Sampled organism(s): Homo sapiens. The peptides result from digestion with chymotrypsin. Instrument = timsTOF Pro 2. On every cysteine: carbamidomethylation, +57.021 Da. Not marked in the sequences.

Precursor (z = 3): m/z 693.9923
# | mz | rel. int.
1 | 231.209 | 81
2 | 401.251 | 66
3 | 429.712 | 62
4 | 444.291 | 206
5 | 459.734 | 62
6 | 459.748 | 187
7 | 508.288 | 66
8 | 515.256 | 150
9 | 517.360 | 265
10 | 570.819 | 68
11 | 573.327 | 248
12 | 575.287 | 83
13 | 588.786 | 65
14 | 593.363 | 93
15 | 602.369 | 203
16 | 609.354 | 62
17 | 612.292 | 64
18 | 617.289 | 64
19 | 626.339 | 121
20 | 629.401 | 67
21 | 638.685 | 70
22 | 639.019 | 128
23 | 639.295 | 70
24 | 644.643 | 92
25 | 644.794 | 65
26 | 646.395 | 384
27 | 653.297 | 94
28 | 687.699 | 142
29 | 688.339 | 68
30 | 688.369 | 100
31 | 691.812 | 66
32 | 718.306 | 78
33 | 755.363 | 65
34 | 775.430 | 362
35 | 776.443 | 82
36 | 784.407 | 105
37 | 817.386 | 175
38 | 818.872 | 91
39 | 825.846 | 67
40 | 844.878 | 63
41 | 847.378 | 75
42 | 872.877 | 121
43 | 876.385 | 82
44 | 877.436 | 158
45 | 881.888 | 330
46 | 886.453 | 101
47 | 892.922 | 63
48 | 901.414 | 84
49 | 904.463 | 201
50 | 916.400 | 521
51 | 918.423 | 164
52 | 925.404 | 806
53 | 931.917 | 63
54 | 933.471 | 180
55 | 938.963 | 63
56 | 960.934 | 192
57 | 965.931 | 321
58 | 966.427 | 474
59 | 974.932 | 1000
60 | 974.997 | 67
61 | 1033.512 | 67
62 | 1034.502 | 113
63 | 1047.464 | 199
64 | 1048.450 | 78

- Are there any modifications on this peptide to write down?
  The answer is no.

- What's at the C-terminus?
  Leucine or isoleucine, written L/I.

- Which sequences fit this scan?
  AKMIEEDTEEEEEKASVL (99%)

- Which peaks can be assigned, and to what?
  * 459.734 = b8++
* 573.327 = b5+
* 644.794 = b11-NH3++
* 646.395 = y6+
* 653.297 = b11++
* 688.339 = prec-NH3+++
* 775.430 = y7+
* 776.443 = y7+ iso1
* 817.386 = b7+
* 818.872 = y14++
* 872.877 = b15-H2O++
* 881.888 = b15++
* 886.453 = y8-H2O+
* 901.414 = b8-NH3+
* 904.463 = y8+
* 916.400 = b16-H2O++
* 918.423 = b8+
* 925.404 = b16++
* 931.917 = y16-H2O++
* 965.931 = b17-H2O++
* 966.427 = b17-NH3++
* 974.932 = b17++
* 1033.512 = y9+
* 1047.464 = b9+
* 1048.450 = b9+ iso1

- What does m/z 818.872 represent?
  mz=818.872; ion=y14++; description=the last 14 residues (EEDTEEEEEKASVL), charge 2+

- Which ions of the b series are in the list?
  b5, b7, b8, b9, b11, b15, b16 and b17.